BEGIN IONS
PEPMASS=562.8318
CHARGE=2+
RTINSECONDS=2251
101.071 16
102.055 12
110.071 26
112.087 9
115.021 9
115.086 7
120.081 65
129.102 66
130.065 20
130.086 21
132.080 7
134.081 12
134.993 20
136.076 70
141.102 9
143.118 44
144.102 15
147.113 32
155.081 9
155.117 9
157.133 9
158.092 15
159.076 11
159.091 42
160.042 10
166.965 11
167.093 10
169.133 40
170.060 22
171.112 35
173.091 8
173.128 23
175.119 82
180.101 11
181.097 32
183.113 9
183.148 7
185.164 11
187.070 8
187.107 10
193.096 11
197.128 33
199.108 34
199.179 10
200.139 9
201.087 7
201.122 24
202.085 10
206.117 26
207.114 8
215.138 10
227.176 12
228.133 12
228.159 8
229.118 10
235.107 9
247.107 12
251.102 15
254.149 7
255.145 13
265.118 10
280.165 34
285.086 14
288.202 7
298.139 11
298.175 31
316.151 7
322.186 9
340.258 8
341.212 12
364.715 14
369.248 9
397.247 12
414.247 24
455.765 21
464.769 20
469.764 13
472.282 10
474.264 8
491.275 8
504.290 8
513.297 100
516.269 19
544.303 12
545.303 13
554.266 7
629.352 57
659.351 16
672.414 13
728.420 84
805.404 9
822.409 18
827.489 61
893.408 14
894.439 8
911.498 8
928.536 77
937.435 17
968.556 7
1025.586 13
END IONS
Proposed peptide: VPTVVLH[Carbamidomethyl]FR
Chance of being right: 90%
Modified residues: carbamidomethylation on H7 | Elemental formula: C53H85N15O12 | Calculated monoisotopic mass: 1123.6502 Da | Mass error: -1.0 ppm | Cleavages seen: 8 of 8 | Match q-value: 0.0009 | Neutral mass: 1123.649 Da | Residues the ladder does not order: none
Ions assigned: 110.07 is H immonium, 112.09 is R-NH3 immonium, 120.08 is F immonium, 158.09 is y1-NH3+, 169.13 is a2+, 171.11 is int PT-CO, 173.13 is int TV-CO, 175.12 is y1+, 181.10 is int PT-H2O, 183.11 is int TV-H2O, 197.13 is b2+, 199.11 is int PT, 201.12 is int TV, 280.17 is b3-H2O+, 298.18 is b3+, 322.19 is y2+, 364.72 is y5++, 369.25 is a4+, 397.25 is b4+, 414.25 is y6++, 455.77 is y7-H2O++, 464.77 is y7++, 504.29 is y8-H2O++, 513.30 is y8++, 516.27 is y3+, 629.35 is y4+, 728.42 is y5+, 827.49 is y6+, 911.50 is y7-NH3+, 928.54 is y7+, 1025.59 is y8+

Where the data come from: Sample source (organism): Arabidopsis thaliana. Biotin-RNA bound to streptavidin beads, pull-down from 7-day-old seedling lysate, elution by boiling in SDS loading buffer, SDS-PAGE, LC-MS/MS (Q Exactive HF-X), spectral counting. Experimental condition: material: 7-day-old seedling lysate. Enzyme used for proteolysis: trypsin. Data were collected on Q Exactive HF-X.